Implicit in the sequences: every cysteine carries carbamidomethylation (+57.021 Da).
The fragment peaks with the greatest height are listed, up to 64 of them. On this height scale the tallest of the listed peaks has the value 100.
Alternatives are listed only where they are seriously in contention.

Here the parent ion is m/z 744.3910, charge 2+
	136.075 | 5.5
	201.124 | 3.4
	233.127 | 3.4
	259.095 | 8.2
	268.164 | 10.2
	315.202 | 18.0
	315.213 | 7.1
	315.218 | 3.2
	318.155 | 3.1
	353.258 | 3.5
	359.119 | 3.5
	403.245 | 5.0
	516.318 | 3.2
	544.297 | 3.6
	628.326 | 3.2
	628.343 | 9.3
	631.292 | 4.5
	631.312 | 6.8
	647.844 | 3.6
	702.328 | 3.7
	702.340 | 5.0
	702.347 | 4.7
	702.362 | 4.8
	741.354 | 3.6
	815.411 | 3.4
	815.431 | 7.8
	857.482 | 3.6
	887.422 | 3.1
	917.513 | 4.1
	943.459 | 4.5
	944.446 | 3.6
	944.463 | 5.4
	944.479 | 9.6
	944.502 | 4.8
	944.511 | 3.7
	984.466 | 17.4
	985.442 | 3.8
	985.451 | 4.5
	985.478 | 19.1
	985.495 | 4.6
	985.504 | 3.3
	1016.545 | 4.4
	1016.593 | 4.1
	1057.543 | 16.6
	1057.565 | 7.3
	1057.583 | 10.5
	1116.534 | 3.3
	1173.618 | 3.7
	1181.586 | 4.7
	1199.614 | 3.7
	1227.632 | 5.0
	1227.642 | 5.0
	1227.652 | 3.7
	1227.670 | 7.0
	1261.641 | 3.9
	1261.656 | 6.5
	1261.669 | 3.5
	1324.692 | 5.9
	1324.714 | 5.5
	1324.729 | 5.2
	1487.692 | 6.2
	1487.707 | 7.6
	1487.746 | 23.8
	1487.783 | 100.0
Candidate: YPGLLELASNDPAK
Confidence: 99%
Alternative assignments: none close
Mods: none; Chemical formula: C67H106N16O22; Precursor error: +0.5 ppm; Cleavages seen: 9 of 13; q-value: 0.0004; From protein: NADH dehydrogenase [ubiquinone] 1 beta subcomplex subunit 6 (A0A0K0EI70); Measured neutral mass: 1486.767 Da; Order not fixed by the main ion series: G3-L4, N10-D11, P12-K14
Explained peaks: {"immonium Y": 136.075, "y2-NH3": 201.124, "a2": 233.127, "y3": 315.202, "y6": 631.312, "y7": 702.340, "y8": 815.431, "b8": 857.482, "y9": 944.463, "b9": 944.511, "y10": 1057.543, "y12": 1227.652, "y13": 1324.714, "p": 1487.783}

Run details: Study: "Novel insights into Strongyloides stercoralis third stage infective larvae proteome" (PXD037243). The origin of the sample is Strongyloides stercoralis. Sample conditions: material: infective third-stage larvae (iL3); time: 3 days agar plate culture; extract: RapiGest SF in TEAB lysate, tryptic digest. The proteins underwent trypsin digestion. Data acquired on TripleTOF 5600.